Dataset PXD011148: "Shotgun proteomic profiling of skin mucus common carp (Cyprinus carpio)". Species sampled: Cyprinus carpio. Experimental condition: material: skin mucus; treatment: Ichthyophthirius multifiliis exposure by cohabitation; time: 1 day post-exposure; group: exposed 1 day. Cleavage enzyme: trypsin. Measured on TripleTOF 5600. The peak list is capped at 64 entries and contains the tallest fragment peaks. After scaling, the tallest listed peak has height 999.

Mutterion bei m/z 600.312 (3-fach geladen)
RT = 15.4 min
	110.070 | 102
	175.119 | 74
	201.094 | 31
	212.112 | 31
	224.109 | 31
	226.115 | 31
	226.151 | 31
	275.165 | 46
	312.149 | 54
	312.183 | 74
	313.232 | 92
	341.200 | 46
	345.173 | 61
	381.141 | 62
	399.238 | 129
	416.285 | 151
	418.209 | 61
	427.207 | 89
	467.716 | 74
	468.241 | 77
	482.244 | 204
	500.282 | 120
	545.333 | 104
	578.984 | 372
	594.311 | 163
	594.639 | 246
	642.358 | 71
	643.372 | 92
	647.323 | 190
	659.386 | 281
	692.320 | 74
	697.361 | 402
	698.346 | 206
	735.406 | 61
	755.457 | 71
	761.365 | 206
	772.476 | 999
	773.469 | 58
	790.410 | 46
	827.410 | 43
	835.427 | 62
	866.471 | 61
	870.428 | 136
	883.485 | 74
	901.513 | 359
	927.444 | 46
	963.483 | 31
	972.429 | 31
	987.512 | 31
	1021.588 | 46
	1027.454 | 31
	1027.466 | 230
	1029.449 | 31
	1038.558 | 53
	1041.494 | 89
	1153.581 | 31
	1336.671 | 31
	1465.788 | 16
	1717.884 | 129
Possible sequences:
  RLETM[Oxidation]NHELNEKLR	99%
Modified residues: oxidation on M5; Calculated mass: 1797.9156 Da; Bonds covered: 10 of 13; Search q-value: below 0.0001; Precursor neutral mass: 1797.914 Da
Annotation:
- H immonium, 110.070
- y1, 175.119
- b3, 399.238
- b4, 500.282
- y4, 545.333
- precursor-64^3, 578.984
- precursor-18^3, 594.311
- precursor-17^3, 594.639
- y5-17, 642.358
- b5, 647.323
- y5, 659.386
- b11^2, 692.320
- b6-64, 697.361
- b6, 761.365
- y6, 772.476
- y7-18, 883.485
- y7, 901.513
- b8, 1027.466
- y8, 1038.558